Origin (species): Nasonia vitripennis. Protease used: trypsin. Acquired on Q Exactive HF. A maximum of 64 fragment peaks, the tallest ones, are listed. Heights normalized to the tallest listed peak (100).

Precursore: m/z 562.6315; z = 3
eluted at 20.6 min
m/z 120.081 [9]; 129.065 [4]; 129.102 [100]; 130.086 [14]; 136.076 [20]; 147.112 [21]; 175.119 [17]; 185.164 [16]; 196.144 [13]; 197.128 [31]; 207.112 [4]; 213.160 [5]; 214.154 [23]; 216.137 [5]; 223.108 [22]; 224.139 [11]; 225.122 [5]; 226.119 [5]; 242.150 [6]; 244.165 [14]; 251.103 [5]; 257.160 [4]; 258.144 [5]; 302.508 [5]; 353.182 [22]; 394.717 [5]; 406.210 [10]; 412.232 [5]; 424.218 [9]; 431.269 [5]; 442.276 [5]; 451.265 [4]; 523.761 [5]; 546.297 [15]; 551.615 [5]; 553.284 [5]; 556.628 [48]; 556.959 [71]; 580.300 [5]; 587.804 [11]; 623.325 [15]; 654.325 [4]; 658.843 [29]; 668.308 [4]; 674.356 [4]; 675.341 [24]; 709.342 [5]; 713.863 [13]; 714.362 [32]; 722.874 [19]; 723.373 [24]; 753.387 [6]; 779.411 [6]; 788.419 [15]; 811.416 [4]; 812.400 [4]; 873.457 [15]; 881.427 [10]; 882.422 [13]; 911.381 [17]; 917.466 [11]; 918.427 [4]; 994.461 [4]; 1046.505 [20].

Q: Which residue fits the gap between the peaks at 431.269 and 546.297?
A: Taking the difference yields 115.028, in agreement with aspartate (D), residue mass 115.027.

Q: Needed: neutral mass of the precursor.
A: Take the m/z, subtract 1.00728, multiply what remains by 3, and you get 1684.873 Da.

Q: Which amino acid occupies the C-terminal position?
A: Lysine [K].

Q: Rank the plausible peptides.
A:
#1 QLQAAKEELEDRQK | 0.99

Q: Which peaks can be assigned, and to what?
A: 129.10 -> y1-18 | 556.96 -> p-17^3 | 556.63 -> p-18^3 | 714.36 -> y12-17^2 | 658.84 -> y11^2 | 723.37 -> y12^2 isotope | 675.34 -> y5 | 214.15 -> a2 | 353.18 -> b3-17 | 147.11 -> y1 | 1046.51 -> y8 | 722.87 -> y12^2 | 546.30 -> y4 | 623.33 -> y10^2 | 788.42 -> y6 | 130.09 -> y1-17 | 713.86 -> y12-18^2 | 587.80 -> y9^2 | 917.47 -> y7 | 224.14 -> b2-18 | 881.43 -> b8-17 | 424.22 -> b4-17 | 242.15 -> b2 | 779.41 -> y13^2 | 431.27 -> y3 | 394.72 -> y6^2 | 523.76 -> y8^2 | 225.12 -> b2-17 | 258.14 -> y2-17 | 216.14 -> y3^2 | 257.16 -> y2-18

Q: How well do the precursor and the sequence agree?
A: The m/z should be 562.6321 in theory, so the error is -1.0 ppm.

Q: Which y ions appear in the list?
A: y1, y3, y4, y5, y6, y7, y8, y9, y10, y11, y12 and y13.